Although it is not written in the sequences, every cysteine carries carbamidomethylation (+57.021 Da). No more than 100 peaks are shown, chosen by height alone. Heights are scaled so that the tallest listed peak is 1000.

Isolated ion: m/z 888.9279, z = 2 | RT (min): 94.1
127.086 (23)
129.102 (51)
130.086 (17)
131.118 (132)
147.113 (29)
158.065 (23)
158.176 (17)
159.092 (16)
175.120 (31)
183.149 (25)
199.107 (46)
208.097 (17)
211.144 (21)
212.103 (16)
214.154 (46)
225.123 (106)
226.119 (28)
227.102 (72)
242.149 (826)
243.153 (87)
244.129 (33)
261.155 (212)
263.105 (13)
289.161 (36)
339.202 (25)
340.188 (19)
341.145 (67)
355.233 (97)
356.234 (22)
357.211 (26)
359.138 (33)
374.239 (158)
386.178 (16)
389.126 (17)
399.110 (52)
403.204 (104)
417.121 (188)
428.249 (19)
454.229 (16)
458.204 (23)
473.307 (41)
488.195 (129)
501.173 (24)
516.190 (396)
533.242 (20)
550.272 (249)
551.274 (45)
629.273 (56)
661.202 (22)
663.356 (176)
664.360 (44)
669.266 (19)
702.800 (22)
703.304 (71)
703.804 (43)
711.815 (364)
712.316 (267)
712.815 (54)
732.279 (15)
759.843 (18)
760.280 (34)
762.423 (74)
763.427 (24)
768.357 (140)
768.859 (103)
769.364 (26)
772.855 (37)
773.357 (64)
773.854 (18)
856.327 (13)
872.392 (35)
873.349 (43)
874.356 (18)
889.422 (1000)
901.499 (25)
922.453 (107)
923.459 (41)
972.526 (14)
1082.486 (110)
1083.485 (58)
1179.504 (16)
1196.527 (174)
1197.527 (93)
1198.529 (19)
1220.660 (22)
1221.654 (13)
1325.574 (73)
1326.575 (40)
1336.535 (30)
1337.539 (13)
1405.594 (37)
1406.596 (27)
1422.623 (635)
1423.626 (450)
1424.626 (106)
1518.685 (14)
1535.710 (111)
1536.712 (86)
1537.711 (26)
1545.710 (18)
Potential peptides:
#1 LQLPENCCVIFNNR	0.99
Mass error: -1.9 ppm
Explained intensity: 64%
Bonds covered: 12 of 13
Assignments: y1 175.120; int(LP-CO) 183.149; int(PE-CO) 199.107; int(LP) 211.144; a2 214.154; b2-NH3 225.123; int(PE) 227.102; b2 242.149; b2 M+1 243.153; y2 289.161; int(QLP) 339.202; int(LPE) 340.188; int(PEN) 341.145; b3 355.233; b3 M+1 356.234; y3-NH3 386.178; y3 403.204; int(LPEN) 454.229; int(PENC) 501.173; y4-NH3 533.242; y4 550.272; y4 M+1 551.274; int(PENCC) 661.202; y5 663.356; y5 M+1 664.360; y11-NH3(2+) 703.304; y11-NH3(2+) M+1 703.804; y11(2+) 711.815; y11(2+) M+1 712.316; y11(2+) M+2 712.815; y12-NH3(2+) 759.843; y6 762.423; y6 M+1 763.427; y12(2+) 768.357; y12(2+) M+1 768.859; y12(2+) M+2 769.364; y7 922.453; y7 M+1 923.459; y8 1082.486; y8 M+1 1083.485; y9-NH3 1179.504; y9 1196.527; y9 M+1 1197.527; y9 M+2 1198.529; y10 1325.574; y10 M+1 1326.575; y11-NH3 1405.594; y11-NH3 M+1 1406.596; y11 1422.623; y11 M+1 1423.626; y11 M+2 1424.626; y12-NH3 1518.685; y12 1535.710; y12 M+1 1536.712; y12 M+2 1537.711

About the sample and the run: The protease here was trypsin. The spectra were recorded with HCD fragmentation.